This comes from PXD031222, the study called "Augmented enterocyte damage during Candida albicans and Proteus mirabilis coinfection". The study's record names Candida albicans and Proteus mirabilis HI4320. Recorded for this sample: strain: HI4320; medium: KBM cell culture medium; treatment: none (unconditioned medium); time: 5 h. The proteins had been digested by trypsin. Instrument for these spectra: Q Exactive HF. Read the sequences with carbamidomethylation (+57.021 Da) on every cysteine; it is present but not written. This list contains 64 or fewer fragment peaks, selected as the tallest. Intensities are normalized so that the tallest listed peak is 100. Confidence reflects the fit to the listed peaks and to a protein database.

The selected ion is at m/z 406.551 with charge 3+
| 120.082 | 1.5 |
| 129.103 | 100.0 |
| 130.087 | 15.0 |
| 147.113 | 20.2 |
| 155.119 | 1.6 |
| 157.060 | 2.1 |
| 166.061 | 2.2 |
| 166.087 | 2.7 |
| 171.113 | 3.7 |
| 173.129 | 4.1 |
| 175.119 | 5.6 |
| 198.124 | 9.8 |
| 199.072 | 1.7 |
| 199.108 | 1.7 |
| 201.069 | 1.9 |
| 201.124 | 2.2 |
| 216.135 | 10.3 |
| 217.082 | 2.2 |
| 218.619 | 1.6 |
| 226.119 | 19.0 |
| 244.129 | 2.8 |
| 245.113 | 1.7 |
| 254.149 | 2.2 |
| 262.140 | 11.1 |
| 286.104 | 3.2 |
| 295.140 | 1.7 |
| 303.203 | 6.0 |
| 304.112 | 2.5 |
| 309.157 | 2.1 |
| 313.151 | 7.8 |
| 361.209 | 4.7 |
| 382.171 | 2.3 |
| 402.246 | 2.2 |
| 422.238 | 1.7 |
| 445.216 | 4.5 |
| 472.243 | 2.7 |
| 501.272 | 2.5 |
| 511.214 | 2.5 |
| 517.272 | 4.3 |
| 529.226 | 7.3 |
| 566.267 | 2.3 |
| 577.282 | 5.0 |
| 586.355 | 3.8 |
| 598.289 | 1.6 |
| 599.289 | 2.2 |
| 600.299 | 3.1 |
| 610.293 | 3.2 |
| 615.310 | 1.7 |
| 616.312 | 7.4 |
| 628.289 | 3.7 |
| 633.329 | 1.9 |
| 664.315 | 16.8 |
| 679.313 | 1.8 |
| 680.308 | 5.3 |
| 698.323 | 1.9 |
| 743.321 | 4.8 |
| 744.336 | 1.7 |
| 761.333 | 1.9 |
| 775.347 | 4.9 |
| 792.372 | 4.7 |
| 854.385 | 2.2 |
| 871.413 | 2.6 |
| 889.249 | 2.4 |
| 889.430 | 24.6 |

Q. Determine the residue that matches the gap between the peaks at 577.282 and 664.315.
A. The step is 87.033; serine (S) has residue mass 87.032 and matches it.

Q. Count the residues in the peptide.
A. It contains 11 residues.

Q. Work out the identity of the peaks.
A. y1 at 147.113, y2 at 262.140, y3 at 361.209, y5 at 577.282, y6 at 664.315, y7 at 792.372, y8 at 889.430, y8(2+) at 445.216, b2 at 201.124, y1-H2O at 129.103, y1-NH3 at 130.087, y2-H2O at 244.129, y2-NH3 at 245.113, y4-H2O at 472.243, y7-NH3 at 775.347, y8-H2O at 871.413, a2 at 173.129, int(SSE-H2O) at 286.104, int(PQS-H2O) at 295.140, int(SSE) at 304.112, int(PQS) at 313.151, int(PQSSE) at 529.226

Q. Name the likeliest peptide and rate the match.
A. LSKPQSSEVDK
Conf.: 0.99